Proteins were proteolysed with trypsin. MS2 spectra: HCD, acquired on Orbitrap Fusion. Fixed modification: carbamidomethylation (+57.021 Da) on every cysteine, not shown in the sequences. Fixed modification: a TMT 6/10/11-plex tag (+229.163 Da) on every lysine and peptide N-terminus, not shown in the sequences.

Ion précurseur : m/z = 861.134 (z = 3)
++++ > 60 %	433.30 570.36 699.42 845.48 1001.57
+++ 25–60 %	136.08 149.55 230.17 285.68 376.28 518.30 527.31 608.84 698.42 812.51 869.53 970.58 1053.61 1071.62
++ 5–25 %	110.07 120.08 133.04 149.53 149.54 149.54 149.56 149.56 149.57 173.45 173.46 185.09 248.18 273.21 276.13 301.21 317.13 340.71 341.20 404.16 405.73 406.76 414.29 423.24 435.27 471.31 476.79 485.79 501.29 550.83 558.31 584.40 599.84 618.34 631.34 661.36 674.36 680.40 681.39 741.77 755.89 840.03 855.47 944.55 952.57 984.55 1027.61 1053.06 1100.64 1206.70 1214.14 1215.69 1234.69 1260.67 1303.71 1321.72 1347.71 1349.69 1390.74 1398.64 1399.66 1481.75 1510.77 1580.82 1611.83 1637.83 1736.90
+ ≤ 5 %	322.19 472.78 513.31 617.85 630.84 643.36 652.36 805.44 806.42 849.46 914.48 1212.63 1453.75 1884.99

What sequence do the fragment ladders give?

The 3+ precursor at m/z 861.134 corresponds to a neutral mass of 2580.380 Da.

y ladder, read from the C-terminal end, beginning with water plus a proton (19.018):
y1 376.28: +357.26 = K(+229.16)
y2 433.30: +57.02 = G
y3 570.36: +137.06 = H
y4 698.42: +128.06 = Q
y5 845.48: +147.06 = F
y6 944.55: +99.07 = V
y7 1001.57: +57.02 = G
y8 1100.64: +99.07 = V
y9 1260.67: +160.03 = C(+57.02)
y10 1347.71: +87.04 = S
y11 1510.77: +163.06 = Y
y12 1611.83: +101.06 = T
Delta (MH+ - last y): 969.56 = a gap (residues unknown)

b ladder as read from the N-terminus, with a proton (1.007) as the base:
b1 301.21: +300.20 = A with the terminal +229.16
b2 414.29: +113.08 = L/I
b3 471.31: +57.02 = G
b4 584.40: +113.09 = L/I
b5 699.42: +115.02 = D
b6 812.51: +113.09 = L/I
b7 869.53: +57.02 = G
b8 970.58: +101.05 = T
b9 1071.62: +101.04 = T
b10 1234.69: +163.07 = Y
b11 1321.72: +87.03 = S
b12 1481.75: +160.03 = C(+57.02)
b13 1580.82: +99.07 = V
b14 1637.83: +57.01 = G
b15 1736.90: +99.07 = V

The peptide comes out as AIGIDLGTTYSCVGVFQHGK, calculated mass 2580.378 Da. The masses do not tell L from I, so that choice is not read from the ladders.

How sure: very high, 99%
Peaks accounted for:
  110.07 immonium H
  120.08 immonium F
  133.04 immonium C(cam)
  136.08 immonium Y
  230.17 intact tag
  273.21 a1
  276.13 int(FQ)
  285.68 y3++
  301.21 b1
  317.13 int(CVG)
  341.20 y4-NH3++
  376.28 y1
  404.16 int(SCVG)
  414.29 b2
  423.24 y5++
  433.30 y2
  471.31 b3
  472.78 y6++
  501.29 y7++
  550.83 y8++
  570.36 y3
  584.40 b4
  630.84 y9++
  631.34 y9++ isotope
  674.36 y10++
  680.40 y4-H2O
  681.39 y4-NH3
  698.42 y4
  699.42 b5
  755.89 y11++
  806.42 y12++
  812.51 b6
  845.48 y5
  855.47 parent-NH3+++
  869.53 b7
  944.55 y6
  952.57 b8-H2O
  970.58 b8
  984.55 y7-NH3
  1001.57 y7
  1053.61 b9-H2O
  1071.62 b9
  1100.64 y8
  1206.70 a10
  1234.69 b10
  1260.67 y9
  1303.71 b11-H2O
  1321.72 b11
  1347.71 y10
  1453.75 a12
  1481.75 b12
  1510.77 y11
  1580.82 b13
  1611.83 y12
  1637.83 b14
  1736.90 b15